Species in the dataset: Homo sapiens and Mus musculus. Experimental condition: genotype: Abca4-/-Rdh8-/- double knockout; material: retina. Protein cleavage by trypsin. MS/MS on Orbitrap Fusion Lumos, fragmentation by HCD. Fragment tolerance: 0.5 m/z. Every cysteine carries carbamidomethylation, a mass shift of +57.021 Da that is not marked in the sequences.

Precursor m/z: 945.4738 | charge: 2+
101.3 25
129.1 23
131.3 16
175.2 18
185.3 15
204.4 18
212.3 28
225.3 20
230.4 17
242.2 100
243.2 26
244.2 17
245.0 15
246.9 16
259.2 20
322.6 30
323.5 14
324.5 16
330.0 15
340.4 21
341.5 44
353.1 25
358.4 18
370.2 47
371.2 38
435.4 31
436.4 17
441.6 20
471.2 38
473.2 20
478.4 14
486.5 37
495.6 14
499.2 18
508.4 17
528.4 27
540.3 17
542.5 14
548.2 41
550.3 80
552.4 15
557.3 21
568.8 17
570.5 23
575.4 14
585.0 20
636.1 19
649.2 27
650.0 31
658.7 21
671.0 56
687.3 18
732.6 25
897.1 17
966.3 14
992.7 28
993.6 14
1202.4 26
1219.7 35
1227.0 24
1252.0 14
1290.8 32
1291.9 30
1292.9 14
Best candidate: LQQTQAQVDEVVDIM(+15.99)R via the M+1 peak
Chance of being right: 0.85
Formula: C78H133N23O29S; Calculated monoisotopic mass: 1887.9360 Da; Bonds covered: 10 of 15; Observed mass: 1888.933 Da (M+1 peak); Order taken from the database: L1-Q2, Q7-V8, D9-V11, I14-M15
Annotation: {"175.2": "y1", "225.3": "b2-17", "242.2": "b2", "353.1": "b3-17", "370.2": "b3", "435.4": "y3", "471.2": "b4", "550.3": "y4", "649.2": "y5", "992.7": "y8", "993.6": "y8 M+1", "1219.7": "y10", "1290.8": "y11", "1291.9": "y11 M+1"}